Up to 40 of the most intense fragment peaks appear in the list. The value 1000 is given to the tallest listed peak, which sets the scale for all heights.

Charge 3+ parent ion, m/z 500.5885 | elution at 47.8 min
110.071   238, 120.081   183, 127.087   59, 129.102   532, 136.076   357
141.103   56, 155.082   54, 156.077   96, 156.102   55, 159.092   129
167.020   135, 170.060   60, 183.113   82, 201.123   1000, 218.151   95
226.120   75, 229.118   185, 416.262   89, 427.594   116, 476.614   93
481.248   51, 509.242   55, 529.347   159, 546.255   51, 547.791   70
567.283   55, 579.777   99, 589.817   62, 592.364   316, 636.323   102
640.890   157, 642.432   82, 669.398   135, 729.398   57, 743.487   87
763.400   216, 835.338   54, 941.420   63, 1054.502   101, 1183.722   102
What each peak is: [(110.071, "immonium H"), (120.081, "immonium F"), (201.123, "a2"), (218.151, "y2"), (229.118, "b2"), (546.255, "int PVSFD"), (567.283, "y5"), (579.777, "y11^2"), (636.323, "y12^2"), (763.400, "y7")]
Putative IDs:
1) DILNGSHPVSFDKA (90%)
Theoretical neutral mass: 1498.7416 Da | Intensity explained: 39% | Bonds covered: 5 of 13 | Source protein: Talin-1 (TLN1, Q9Y490) | Residues: 222-235 | Taxon: Homo sapiens | Order taken from the database: D1-I2, N4-H7, P8-V9, S10-D12, K13-A14

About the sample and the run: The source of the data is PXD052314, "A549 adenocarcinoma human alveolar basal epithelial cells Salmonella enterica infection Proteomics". The study covers Escherichia coli and Homo sapiens. Digestion enzyme: none used. Fragment spectra were generated by HCD and measured on Orbitrap Exploris 480.